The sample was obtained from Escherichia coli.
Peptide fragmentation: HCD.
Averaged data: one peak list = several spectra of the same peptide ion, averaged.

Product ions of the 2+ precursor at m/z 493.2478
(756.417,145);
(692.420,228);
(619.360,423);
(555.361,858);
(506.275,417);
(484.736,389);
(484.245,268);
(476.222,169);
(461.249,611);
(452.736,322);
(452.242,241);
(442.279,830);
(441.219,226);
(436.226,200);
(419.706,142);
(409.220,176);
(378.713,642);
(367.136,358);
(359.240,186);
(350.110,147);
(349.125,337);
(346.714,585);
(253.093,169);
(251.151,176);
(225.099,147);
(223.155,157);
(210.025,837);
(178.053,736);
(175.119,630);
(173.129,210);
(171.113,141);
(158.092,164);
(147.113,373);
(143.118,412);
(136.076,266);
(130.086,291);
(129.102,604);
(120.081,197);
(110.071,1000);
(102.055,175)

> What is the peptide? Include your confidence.
NDHLM[Oxidation]LAR
ID confidence: 0.99

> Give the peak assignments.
[(175.119, "y1 +R"), (359.240, "y3 +LA"), (506.275, "y4 +M[Oxidation]"), (619.360, "y5 +L"), (756.417, "y6 +H"), (378.713, "y6 2+"), (436.226, "y7 2+ +D"), (367.136, "b3 +NDH"), (158.092, "y1-NH3"), (442.279, "y4-CH4SO"), (555.361, "y5-CH4SO"), (692.420, "y6-CH4SO"), (346.714, "y6-CH4SO 2+"), (349.125, "b3-H2O"), (350.110, "b3-NH3"), (461.249, "precursor-CH4SO 2+"), (484.245, "precursor-H2O 2+"), (484.736, "precursor-NH3 2+"), (110.071, "imm. H")]

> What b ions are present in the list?
b3.

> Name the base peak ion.
m/z 110.071 is identified as imm. H, representing the immonium ion of histidine.

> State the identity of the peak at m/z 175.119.
At m/z 175.119 the ion is y1, which denotes the last residue (R), charge 1+.